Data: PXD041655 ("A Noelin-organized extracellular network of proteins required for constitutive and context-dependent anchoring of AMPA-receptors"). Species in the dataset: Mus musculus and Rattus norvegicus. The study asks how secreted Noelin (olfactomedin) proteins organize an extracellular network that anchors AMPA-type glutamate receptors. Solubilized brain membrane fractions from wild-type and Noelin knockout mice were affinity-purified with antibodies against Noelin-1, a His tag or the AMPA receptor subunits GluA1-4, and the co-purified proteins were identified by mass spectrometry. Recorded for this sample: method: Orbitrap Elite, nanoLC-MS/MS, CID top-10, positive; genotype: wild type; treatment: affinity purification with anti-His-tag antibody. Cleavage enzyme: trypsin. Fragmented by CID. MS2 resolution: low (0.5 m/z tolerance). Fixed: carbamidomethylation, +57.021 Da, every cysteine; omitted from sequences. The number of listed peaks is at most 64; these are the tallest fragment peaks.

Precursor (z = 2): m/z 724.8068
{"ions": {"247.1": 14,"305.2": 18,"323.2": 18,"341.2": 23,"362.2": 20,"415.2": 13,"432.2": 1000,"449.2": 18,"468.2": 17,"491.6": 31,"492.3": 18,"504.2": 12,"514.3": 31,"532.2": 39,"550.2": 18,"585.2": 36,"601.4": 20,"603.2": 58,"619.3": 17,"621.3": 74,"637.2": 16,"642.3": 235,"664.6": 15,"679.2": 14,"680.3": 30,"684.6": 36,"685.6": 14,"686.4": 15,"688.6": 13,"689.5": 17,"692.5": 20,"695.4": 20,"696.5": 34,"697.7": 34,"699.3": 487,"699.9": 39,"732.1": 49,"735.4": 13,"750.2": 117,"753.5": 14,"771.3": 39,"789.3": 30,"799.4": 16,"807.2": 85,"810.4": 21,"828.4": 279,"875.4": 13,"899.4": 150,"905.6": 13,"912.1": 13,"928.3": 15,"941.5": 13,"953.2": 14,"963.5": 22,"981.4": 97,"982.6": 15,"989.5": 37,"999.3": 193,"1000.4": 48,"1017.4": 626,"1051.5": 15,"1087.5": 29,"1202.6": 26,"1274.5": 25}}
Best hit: DMDSTAEGPIPCR (prob. 99%)
Mods: only the fixed ones
Error: -5.6 ppm
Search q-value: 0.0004
Neutral mass: 1447.599 Da
Assignments:
| m/z | ion |
|---|---|
| 432.2 | y3 |
| 642.3 | y5 |
| 699.3 | y6 |
| 828.4 | y7 |
| 899.4 | y8 |
| 1087.5 | y10 |
| 1202.6 | y11 |
| 362.2 | b3 |
| 621.3 | b6 |
| 750.2 | b7 |
| 807.2 | b8 |
| 1017.4 | b10 |
| 1274.5 | b12 |
| 810.4 | y7-H2O |
| 532.2 | b5-H2O |
| 603.2 | b6-H2O |
| 732.1 | b7-H2O |
| 789.3 | b8-H2O |
| 999.3 | b10-H2O |
| 989.5 | a10 |